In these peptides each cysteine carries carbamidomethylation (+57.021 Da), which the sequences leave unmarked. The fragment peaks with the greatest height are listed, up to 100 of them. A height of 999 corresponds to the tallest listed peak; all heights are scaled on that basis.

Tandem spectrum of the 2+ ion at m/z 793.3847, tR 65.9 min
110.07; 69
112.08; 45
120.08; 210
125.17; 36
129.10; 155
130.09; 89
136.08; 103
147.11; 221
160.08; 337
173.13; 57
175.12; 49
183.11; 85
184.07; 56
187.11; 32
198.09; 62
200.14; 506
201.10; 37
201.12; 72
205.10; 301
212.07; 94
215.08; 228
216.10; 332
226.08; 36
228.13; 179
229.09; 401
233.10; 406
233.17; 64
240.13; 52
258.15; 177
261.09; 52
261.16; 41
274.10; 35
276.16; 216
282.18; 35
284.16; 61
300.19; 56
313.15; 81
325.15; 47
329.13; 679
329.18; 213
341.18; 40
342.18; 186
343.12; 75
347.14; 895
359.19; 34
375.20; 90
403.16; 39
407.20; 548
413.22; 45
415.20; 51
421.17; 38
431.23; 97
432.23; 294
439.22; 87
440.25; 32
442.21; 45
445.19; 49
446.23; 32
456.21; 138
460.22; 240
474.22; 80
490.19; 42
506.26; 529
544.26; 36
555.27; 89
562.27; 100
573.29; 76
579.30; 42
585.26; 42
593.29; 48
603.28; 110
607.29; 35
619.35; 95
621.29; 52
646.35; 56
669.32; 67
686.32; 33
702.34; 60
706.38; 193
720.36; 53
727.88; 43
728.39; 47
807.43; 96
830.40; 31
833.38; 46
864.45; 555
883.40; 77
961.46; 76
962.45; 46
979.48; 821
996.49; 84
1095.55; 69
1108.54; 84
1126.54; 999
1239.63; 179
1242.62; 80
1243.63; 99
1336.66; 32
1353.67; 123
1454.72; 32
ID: MTNLFDGTSIVMEK
Assignment confidence: 0.99
Alternative assignments: none in contention
Modifications: none
Elemental formula: C68H112N16O23S2
Theoretical neutral mass: 1584.7528 Da
Precursor error: +1.3 ppm
Intensity explained: 73%
Bond coverage: 13 of 13
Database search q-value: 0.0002
Observed mass: 1584.755 Da
Residues whose order the peaks leave open: none
Annotated peaks:
120.08 immonium F
129.10 y1-H2O
130.09 y1-NH3
147.11 y1
173.13 int(SI-CO)
183.11 int(SI-H2O)
198.09 int(TN-H2O)
200.14 int(NL-CO)
201.12 int(SI)
205.10 a2
215.08 b2-H2O
216.10 int(TN)
228.13 int(NL)
233.10 b2
233.17 int(LF-CO)
258.15 y2-H2O
261.09 int(ME)
261.16 int(LF)
274.10 int(DGT)
276.16 y2
282.18 int(SIV-H2O)
300.19 int(SIV)
329.13 b3-H2O
329.18 int(TNL)
347.14 b3
359.19 int(GTSI)
375.20 int(NLF)
407.20 y3
421.17 int(FDGT)
431.23 int(SIVM)
432.23 a4
442.21 b4-H2O
460.22 b4
506.26 y4
579.30 a5
607.29 b5
619.35 y5
706.38 y6
807.43 y7
864.45 y8
961.46 y9-H2O
962.45 y9-NH3
979.48 y9
1108.54 y10-H2O
1126.54 y10
1239.63 y11
1353.67 y12
1454.72 y13
Probably co-isolated: NNIFVISDEIYEK (2+, m/z 792.40): b2 229.09, b3 342.18, y3 439.22, y7 883.40, y8 996.49, y9 1095.55, y10 1242.62

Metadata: Digested with trypsin. The instrument was Orbitrap Exploris 480, and the fragmentation method was HCD.